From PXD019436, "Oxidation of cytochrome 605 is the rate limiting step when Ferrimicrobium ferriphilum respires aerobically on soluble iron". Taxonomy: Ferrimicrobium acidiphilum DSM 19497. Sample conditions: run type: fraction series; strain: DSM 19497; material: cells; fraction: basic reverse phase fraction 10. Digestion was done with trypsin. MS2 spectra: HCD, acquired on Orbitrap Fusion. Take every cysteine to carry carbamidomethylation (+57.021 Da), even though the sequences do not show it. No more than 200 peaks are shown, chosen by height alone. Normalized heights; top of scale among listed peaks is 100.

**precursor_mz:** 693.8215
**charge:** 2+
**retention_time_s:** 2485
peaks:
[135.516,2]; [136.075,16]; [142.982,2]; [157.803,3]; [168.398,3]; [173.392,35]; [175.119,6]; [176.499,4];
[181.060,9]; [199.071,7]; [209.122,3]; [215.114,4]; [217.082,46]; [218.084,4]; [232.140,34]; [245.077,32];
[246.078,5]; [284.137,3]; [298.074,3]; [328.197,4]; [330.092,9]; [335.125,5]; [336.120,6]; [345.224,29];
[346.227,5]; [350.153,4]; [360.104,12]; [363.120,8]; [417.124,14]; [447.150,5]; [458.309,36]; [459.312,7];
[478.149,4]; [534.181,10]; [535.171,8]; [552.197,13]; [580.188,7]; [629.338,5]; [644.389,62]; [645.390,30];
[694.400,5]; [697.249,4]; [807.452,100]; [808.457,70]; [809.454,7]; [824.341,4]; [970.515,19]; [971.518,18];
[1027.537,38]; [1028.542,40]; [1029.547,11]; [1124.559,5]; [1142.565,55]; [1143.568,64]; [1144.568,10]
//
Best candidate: DEDGYYWLLGR (confidence 99%)
Theoretical neutral mass: 1385.6252 Da
Matched intensity: 85%
Cleavages seen: 9 of 10
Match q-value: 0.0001
Protein match: Acetate--CoA ligase (acsA2, A0A0D8FRT3)
Position in protein: 512-522
Organism: Ferrimicrobium acidiphilum
Stretches of unproven order: D1-E2
Explained peaks: 136.075 [imm Y] | 175.119 [y1] | 215.114 [y2-NH3] | 217.082 [a2] | 218.084 [a2 M+1] | 232.140 [y2] | 245.077 [b2] | 246.078 [b2 M+1] | 328.197 [y3-NH3] | 336.120 [int DGY] | 345.224 [y3] | 346.227 [y3 M+1] | 350.153 [int YW] | 360.104 [b3] | 417.124 [b4] | 458.309 [y4] | 459.312 [y4 M+1] | 552.197 [a5] | 580.188 [b5] | 644.389 [y5] | 645.390 [y5 M+1] | 807.452 [y6] | 808.457 [y6 M+1] | 809.454 [y6 M+2] | 970.515 [y7] | 971.518 [y7 M+1] | 1027.537 [y8] | 1028.542 [y8 M+1] | 1029.547 [y8 M+2] | 1124.559 [y9-H2O] | 1142.565 [y9] | 1143.568 [y9 M+1] | 1144.568 [y9 M+2]